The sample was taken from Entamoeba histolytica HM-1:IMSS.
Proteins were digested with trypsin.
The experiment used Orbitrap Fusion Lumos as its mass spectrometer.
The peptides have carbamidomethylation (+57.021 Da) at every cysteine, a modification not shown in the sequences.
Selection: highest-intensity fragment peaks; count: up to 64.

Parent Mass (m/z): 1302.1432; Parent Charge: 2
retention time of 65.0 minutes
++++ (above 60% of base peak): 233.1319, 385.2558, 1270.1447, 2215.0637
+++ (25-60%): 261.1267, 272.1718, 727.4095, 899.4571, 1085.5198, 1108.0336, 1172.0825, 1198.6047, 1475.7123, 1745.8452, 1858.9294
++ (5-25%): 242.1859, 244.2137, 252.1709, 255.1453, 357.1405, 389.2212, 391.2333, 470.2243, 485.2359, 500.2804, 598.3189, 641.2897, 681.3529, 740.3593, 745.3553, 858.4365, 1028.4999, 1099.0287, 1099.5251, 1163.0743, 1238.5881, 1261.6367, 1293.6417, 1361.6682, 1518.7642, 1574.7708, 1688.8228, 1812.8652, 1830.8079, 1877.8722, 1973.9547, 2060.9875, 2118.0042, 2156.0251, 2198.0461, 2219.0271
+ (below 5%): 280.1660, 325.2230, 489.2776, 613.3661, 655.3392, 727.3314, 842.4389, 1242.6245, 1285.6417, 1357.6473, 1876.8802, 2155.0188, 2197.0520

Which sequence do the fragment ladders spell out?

The precursor, m/z 1302.1432 with charge state 2+, has neutral mass 2602.272 Da.

y ladder, read from the C-terminal end, beginning with water plus a proton (19.018):
y2 272.1718: +253.1540 = a gap that fits P + R (order open)
y3 385.2558: +113.0840 = L/I
y4 500.2804: +115.0246 = D
y5 613.3661: +113.0857 = L/I
y6 727.4095: +114.0434 = N
y7 842.4389: +115.0294 = D
y8 899.4571: +57.0182 = G
y9 1028.4999: +129.0428 = E
y10 1085.5198: +57.0199 = G
y11 1198.6047: +113.0849 = L/I
y12 1361.6682: +163.0635 = Y
y13 1475.7123: +114.0441 = N
y14 1574.7708: +99.0585 = V
y15 1688.8228: +114.0520 = N
y16 1745.8452: +57.0224 = G
y17 1858.9294: +113.0842 = L/I
y18 1973.9547: +115.0253 = D
y19 2060.9875: +87.0328 = S
y20 2118.0042: +57.0167 = G
y21 2215.0637: +97.0595 = P
How far from the last y ion to MH+? 388.22 = residues left unassigned

Reading from the N-terminal end, the b series starts at a proton (1.007):
b2 261.1267: +260.1194 = a gap that fits L/I + M(+15.99), or P + Y (order open)
b3 389.2212: +128.0945 = K
b? 745.3553: +356.1341 = residues left unassigned
b? 858.4365: +113.0812 = L/I
b? 1242.6245: +384.1880 = residues left unassigned
b? 1518.7642: +276.1397 = a gap that fits L/I + Y (order open)
b? 1876.8802: +358.1160 = residues left unassigned
b? 2219.0271: +342.1469 = residues left unassigned
End of the b ladder to MH+ - H2O: 366.24 = residues left unassigned

Reading, N- to C-terminus: (260.1194 Da)KPGSDLGNVNYLGEGDNLDL(253.1540 Da) (unresolved stretches are given as masses). I and L are not distinguished.

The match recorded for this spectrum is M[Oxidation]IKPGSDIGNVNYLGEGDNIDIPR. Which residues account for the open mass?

- M[Oxidation]I: calculated 260.119, observed 260.1194
- PR: calculated 253.154, observed 253.1540
Peptide mass: 2602.270 Da (calculated).

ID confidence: 0.99
Ion assignments: 233.1319 a2 | 2215.0637 y21 | 385.2558 y3 | 1270.1447 p-CH4SO²⁺ | 1108.0336 y21²⁺ | 727.4095 y6 | 1085.5198 y10 | 272.1718 y2 | 261.1267 b2 | 1172.0825 y22²⁺ | 1745.8452 y16 | 1475.7123 y13 | 1858.9294 y17 | 899.4571 y8 | 1198.6047 y11 | 745.3553 b7 | 1361.6682 y12 | 389.2212 b3 | 255.1453 y2-NH3 | 1099.5251 y21-NH3²⁺ | 357.1405 internal PGSD | 1574.7708 y14 | 500.2804 y4 | 2198.0461 y21-NH3 | 1688.8228 y15 | 2219.0271 b21 | 2118.0042 y20 | 1812.8652 b18-CH4SO | 1973.9547 y18 | 470.2243 internal PGSDI | 1877.8722 b18+i | 2156.0251 b21-CH4SO+i | 242.1859 internal IK | 1518.7642 b14 | 681.3529 b7-CH4SO | 1163.0743 y22-H2O²⁺ | 1028.4999 y9 | 1099.0287 y21-H2O²⁺ | 2060.9875 y19 | 858.4365 b8 | 325.2230 b3-CH4SO | 1242.6245 b12 | 613.3661 y5 | 1876.8802 b18 | 2155.0188 b21-CH4SO | 2197.0520 y21-H2O | 842.4389 y7